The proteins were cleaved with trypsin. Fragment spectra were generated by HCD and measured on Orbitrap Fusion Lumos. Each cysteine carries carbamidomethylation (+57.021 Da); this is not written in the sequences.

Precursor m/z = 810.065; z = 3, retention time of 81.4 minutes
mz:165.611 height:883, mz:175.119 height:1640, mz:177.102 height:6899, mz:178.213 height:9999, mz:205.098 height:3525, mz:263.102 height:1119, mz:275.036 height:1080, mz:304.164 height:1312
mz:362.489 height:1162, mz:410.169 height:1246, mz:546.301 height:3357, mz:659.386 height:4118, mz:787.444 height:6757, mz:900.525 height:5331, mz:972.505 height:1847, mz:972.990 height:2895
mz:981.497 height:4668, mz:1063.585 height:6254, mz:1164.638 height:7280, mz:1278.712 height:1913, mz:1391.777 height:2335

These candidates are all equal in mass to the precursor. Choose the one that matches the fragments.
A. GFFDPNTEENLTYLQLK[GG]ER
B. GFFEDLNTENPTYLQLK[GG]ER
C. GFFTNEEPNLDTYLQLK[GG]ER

A = GFFDPNTEENLTYLQLK[GG]ER. A count of matched b and y ions gives 11 for A, 9 for B and 9 for C.

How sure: 0.99
Peaks accounted for:
175.119  y(1)
304.164  y(2)
546.301  y(3)
659.386  y(4)
787.444  y(5)
900.525  y(6)
1063.585  y(7)
1164.638  y(8)
1391.777  y(10)
981.497  y(15)++
205.098  b(2)
972.505  y(15)-H2O++
972.990  y(15)-NH3++
177.102  a(2)
263.102  FD internal
410.169  FFD internal